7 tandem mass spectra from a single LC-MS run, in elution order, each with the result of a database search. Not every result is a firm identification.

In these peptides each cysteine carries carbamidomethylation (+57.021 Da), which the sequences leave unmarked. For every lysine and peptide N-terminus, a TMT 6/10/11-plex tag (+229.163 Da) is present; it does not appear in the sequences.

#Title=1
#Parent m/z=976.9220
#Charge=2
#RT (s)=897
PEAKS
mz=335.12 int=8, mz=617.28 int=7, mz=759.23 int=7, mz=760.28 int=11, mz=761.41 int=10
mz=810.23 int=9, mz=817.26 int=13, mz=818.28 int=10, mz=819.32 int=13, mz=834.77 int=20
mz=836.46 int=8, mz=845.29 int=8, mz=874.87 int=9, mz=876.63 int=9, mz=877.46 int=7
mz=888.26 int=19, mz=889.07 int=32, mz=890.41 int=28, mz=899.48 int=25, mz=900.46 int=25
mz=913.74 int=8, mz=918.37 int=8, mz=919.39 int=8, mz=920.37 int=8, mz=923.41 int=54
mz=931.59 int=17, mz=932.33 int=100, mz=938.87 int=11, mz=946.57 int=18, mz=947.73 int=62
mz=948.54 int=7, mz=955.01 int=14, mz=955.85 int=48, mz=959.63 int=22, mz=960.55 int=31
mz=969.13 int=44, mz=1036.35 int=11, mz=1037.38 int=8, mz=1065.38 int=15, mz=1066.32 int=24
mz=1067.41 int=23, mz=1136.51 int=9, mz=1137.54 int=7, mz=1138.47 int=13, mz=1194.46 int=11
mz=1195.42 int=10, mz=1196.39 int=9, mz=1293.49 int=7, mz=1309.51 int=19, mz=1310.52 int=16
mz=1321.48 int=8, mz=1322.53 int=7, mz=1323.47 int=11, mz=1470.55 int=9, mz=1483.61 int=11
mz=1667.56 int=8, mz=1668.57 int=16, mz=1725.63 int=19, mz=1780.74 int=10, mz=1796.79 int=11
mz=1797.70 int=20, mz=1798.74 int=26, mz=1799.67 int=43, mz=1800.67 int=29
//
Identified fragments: {"y2+": 335.12, "a4+": 617.28, "b5+": 759.23, "y5+": 760.28, "y6+": 817.26, "b6+": 888.26, "y7+": 918.37, "y8+": 1065.38, "b8+": 1136.51, "b8+ isotope": 1137.54, "y9+": 1194.46, "y9+ isotope": 1195.42, "a10+": 1293.49, "b10+": 1321.48, "b10+ isotope": 1322.53}
Proposed sequence: GPTCNEFTGQCHCR (90%)

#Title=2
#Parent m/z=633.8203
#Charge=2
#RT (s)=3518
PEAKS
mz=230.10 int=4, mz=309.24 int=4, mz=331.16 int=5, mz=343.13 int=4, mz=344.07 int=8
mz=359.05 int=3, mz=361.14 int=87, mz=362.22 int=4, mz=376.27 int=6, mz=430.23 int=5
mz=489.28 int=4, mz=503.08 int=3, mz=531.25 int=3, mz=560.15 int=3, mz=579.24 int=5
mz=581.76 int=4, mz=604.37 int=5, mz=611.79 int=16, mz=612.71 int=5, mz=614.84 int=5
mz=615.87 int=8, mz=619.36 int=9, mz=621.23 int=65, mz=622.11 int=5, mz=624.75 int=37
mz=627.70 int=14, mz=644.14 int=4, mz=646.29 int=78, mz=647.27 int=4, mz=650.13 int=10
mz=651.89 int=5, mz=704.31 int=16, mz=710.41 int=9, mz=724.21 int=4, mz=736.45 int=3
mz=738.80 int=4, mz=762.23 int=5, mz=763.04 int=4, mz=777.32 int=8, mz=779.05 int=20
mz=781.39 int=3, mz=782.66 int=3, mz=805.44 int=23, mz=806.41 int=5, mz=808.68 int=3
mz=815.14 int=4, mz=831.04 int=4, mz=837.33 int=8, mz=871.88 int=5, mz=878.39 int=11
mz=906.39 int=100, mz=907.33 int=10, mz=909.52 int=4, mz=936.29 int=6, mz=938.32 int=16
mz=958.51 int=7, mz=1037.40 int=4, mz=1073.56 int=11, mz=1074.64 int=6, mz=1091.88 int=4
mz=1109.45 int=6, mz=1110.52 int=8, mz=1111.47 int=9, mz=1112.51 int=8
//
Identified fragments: {"b1+": 331.16, "y2-H2O+": 343.13, "y2-NH3+": 344.07, "y2+": 361.14, "y2+ isotope": 362.22, "b2+": 430.23, "b3+": 531.25, "y4+": 621.23, "y4+ isotope": 622.11, "precursor-H2O++": 624.75, "b4+": 646.29, "b4+ isotope": 647.27, "b5+": 777.32, "y6+": 837.33, "a6+": 878.39, "b6+": 906.39, "b6+ isotope": 907.33, "y7+": 936.29}
Proposed sequence: TVTDMEWR (99%)

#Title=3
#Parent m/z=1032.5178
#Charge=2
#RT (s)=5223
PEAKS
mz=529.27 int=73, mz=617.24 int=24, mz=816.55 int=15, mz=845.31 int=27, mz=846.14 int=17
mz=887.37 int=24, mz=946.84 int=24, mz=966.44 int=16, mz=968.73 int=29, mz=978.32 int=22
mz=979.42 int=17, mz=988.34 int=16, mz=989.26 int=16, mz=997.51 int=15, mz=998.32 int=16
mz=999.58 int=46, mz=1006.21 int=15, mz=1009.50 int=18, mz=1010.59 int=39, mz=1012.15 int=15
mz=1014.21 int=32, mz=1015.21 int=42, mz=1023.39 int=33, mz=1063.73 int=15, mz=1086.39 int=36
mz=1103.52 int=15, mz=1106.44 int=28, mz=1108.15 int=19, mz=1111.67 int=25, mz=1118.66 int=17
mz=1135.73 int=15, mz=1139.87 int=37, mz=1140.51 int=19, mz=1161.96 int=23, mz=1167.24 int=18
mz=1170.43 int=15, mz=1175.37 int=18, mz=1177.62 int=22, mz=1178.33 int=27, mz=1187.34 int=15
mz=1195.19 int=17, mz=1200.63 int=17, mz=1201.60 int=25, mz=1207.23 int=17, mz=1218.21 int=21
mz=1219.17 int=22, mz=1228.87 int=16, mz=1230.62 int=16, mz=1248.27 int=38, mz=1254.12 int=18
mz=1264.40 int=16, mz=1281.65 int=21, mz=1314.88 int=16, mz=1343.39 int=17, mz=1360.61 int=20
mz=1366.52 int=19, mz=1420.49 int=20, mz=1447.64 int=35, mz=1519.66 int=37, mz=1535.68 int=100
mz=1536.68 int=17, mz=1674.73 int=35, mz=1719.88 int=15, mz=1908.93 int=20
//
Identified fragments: {"y5+": 529.27, "b4+": 617.24, "y9+": 887.37, "b7+": 978.32, "b7+ isotope": 979.42, "precursor-H2O++": 1023.39, "y12+": 1086.39, "b9+": 1106.44, "y13+": 1200.63, "y14+": 1360.61, "b13+": 1420.49, "y15+": 1447.64, "b14+": 1535.68, "b14+ isotope": 1536.68, "y18+": 1674.73}
Proposed sequence: CGGLSCNGAAATADLALGR (90%)

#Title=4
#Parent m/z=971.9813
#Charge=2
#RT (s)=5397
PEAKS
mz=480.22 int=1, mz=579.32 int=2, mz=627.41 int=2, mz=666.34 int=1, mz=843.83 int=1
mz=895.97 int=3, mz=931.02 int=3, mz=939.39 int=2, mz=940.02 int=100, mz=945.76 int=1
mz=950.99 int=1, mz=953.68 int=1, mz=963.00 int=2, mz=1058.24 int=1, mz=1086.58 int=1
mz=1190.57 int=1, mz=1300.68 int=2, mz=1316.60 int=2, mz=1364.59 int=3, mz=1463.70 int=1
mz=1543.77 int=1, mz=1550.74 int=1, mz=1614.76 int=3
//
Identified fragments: {"b2+": 480.22, "b3+": 579.32, "y7+": 627.41, "b4+": 666.34, "b7+": 939.39, "b8+": 1086.58, "b10+": 1316.60, "y14+": 1364.59, "b13+": 1543.77, "b14+": 1614.76}
Proposed sequence: SYVSSGEM[Oxidation]MVGGLAPGR (80%); SYVSSGEMM[Oxidation]VGGLAPGR (10%)

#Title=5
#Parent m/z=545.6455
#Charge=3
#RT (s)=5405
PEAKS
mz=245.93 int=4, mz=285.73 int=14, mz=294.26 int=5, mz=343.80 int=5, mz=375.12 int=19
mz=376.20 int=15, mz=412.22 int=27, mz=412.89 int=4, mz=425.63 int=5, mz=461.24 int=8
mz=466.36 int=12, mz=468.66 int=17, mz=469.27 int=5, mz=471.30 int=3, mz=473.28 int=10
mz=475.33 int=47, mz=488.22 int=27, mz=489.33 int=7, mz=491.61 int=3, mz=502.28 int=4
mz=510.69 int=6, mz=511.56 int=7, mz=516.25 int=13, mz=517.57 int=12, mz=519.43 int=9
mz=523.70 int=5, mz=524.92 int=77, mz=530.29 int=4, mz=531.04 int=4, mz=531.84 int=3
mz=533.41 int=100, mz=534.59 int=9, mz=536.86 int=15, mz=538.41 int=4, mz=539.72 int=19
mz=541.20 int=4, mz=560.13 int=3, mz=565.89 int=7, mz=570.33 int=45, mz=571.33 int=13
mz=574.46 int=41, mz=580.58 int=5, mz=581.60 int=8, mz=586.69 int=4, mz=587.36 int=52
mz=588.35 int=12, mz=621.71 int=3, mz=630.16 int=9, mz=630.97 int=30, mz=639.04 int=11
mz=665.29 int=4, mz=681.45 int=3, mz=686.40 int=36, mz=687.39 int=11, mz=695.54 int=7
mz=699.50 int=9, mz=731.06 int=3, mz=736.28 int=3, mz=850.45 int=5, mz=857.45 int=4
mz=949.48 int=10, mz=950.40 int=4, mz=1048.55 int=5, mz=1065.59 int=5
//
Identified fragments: {"y3+": 375.12, "y8-H2O++": 466.36, "y4-NH3+": 471.30, "y8++": 475.33, "y4+": 488.22, "y4+ isotope": 489.33, "b3+": 516.25, "y9++": 524.92, "precursor-H2O+++": 539.72, "b4-NH3+": 570.33, "b4-NH3+ isotope": 571.33, "b9++": 574.46, "b4+": 587.36, "b4+ isotope": 588.35, "b10++": 630.97, "b5+": 686.40, "b5+ isotope": 687.39, "b11++": 695.54, "b12++": 731.06, "y8+": 949.48, "y8+ isotope": 950.40, "y9+": 1048.55}
Proposed sequence: NATAVTGRFIEAR (99%)

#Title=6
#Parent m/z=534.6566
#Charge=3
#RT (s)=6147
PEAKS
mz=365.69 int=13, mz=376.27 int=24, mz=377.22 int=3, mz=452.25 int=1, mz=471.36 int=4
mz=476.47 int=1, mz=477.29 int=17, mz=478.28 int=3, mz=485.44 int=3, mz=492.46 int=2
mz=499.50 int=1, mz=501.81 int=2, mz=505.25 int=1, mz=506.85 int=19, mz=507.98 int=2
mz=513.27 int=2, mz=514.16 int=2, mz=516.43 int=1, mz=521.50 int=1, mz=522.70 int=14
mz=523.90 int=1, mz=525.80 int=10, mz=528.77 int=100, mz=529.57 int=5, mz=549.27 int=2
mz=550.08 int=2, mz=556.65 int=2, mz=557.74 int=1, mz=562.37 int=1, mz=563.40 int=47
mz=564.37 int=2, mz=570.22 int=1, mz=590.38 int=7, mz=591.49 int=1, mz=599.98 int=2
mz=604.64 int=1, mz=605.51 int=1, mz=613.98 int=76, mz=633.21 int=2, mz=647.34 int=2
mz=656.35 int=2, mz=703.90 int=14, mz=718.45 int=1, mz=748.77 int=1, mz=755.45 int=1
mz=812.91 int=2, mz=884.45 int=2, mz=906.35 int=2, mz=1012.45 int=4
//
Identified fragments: {"y1+": 376.27, "y1+ isotope": 377.22, "b7++": 471.36, "y2+": 477.29, "y2+ isotope": 478.28, "b8++": 506.85, "precursor-H2O+++": 528.77, "b9++": 563.40, "y3+": 590.38, "y3+ isotope": 591.49, "b10++": 613.98, "b8+": 1012.45}
Proposed sequence: VEPSLEGALTK (99%)

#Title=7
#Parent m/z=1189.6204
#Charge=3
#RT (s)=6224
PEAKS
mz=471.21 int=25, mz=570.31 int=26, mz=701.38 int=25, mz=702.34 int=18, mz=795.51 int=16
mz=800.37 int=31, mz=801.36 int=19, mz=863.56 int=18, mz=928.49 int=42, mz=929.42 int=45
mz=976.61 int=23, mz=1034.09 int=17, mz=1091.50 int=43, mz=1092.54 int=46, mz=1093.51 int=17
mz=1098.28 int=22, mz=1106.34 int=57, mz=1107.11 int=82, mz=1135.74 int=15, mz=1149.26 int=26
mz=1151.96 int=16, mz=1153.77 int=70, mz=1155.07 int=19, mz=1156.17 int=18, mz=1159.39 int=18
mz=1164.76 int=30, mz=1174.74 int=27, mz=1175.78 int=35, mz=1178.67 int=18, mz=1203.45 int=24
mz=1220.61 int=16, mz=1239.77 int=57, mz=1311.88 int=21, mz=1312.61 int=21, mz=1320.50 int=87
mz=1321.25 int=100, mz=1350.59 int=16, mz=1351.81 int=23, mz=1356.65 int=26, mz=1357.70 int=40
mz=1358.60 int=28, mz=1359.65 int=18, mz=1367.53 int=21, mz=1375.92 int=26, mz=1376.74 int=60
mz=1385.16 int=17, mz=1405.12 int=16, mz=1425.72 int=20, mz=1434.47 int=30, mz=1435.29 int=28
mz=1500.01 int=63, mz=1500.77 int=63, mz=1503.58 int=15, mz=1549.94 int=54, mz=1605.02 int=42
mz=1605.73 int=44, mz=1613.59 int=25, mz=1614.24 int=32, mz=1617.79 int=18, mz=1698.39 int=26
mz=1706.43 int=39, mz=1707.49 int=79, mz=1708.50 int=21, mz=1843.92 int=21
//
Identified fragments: {"b2+": 471.21, "b3+": 570.31, "b4+": 701.38, "y6+": 795.51, "b5+": 800.37, "b5+ isotope": 801.36, "b6+": 928.49, "y9+": 1091.50, "y19++": 1106.34, "b19++": 1174.74, "y23++": 1320.50, "b10+": 1356.65}
Proposed sequence: IQVMVQPSEDIVRPENGPEQPQAGSSTSK (90%)

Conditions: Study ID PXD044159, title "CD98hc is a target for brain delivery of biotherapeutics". The sample derives from Homo sapiens. The peptides come from proteins digested with trypsin. Fragment spectra were generated by CID and measured on Orbitrap Fusion. Fragment tolerance: 0.5 m/z.